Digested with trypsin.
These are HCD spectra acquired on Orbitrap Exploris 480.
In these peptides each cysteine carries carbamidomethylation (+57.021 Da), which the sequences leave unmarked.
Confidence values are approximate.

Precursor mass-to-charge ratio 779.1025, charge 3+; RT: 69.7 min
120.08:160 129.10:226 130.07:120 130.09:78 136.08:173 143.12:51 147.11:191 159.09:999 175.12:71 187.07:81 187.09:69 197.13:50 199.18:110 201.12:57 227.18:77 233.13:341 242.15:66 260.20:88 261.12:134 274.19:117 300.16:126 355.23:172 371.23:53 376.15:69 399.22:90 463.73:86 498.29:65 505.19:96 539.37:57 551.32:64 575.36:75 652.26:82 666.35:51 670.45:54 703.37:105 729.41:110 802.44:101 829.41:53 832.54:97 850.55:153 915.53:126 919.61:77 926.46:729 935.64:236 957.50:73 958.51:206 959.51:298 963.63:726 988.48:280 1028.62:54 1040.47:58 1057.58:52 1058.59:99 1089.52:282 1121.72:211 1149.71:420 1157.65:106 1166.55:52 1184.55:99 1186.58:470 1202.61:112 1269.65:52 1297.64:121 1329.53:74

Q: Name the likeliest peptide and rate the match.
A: VGLIRPITLWPYPYDEFKK (near certain, 99%)

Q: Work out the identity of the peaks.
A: 120.08: immonium F, 129.10: a2, 130.09: y1-NH3, 136.08: immonium Y, 147.11: y1, 159.09: immonium W, 199.18: LI-CO internal, 227.18: LI internal, 233.13: PY-CO internal, 261.12: PY internal, 376.15: PYD internal, 463.73: y7 2+, 505.19: PYDE internal, 539.37: b5, 551.32: y4, 575.36: b10 2+, 652.26: PYDEF internal, 666.35: y5, 829.41: y6, 832.54: b8-H2O, 850.55: b8, 926.46: y7, 935.64: a9, 957.50: b16 2+, 963.63: b9, 1089.52: y8, 1121.72: a10, 1149.71: b10, 1186.58: y9

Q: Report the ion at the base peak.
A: It is immonium W at m/z 159.09: the immonium ion of tryptophan.

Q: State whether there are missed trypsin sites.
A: Missed sites: 1, after K18.

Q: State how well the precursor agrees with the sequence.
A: Calculated m/z 779.0998 implies an error of +3.4 ppm.